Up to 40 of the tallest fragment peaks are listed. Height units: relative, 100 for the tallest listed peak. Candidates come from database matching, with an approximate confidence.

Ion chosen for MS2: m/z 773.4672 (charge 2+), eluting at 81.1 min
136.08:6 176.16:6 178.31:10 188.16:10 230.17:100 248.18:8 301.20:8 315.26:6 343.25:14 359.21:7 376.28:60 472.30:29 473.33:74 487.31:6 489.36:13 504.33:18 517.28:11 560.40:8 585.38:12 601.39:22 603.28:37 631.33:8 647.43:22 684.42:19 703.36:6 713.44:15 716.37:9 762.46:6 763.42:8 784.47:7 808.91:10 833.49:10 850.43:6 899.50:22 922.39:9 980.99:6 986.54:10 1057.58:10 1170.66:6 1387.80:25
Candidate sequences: {"[TMT6plex]-LELQADSAIK[TMT6plex]": "99%"}
Mods: a TMT 6/10/11-plex tag on the N-terminus and a TMT 6/10/11-plex tag on K10; Elemental formula: C63[13C]8H122N14[15N]2O21; Monoisotopic mass: 1544.9180 Da; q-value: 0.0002; Protein: Myosin-11 (Myh11, O08638); Location: 1629-1638; Taxon: Mus musculus; Peptide ends: one end was not made by the enzyme
What each peak is:
136.08 6 unknown
176.16 6 unknown
178.31 10 unknown
188.16 10 unknown
230.17 100 whole tag
248.18 8 unknown
301.20 8 unknown
315.26 6 a1
343.25 14 b1
359.21 7 unknown
376.28 60 y1
472.30 29 b2
473.33 74 unknown
487.31 6 unknown
489.36 13 y2
504.33 18 unknown
517.28 11 unknown
560.40 8 y3
585.38 12 b3
601.39 22 unknown
603.28 37 unknown
631.33 8 unknown
647.43 22 y4
684.42 19 unknown
703.36 6 unknown
713.44 15 b4
716.37 9 unknown
762.46 6 y5
763.42 8 unknown
784.47 7 b5
808.91 10 unknown
833.49 10 y6
850.43 6 unknown
899.50 22 b6
922.39 9 unknown
980.99 6 unknown
986.54 10 b7
1057.58 10 b8
1170.66 6 b9
1387.80 25 unknown

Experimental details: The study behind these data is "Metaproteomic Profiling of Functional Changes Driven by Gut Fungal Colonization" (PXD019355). The sample was taken from Mus musculus. Proteins were digested with trypsin. Run on Orbitrap Fusion Lumos, fragmented with HCD.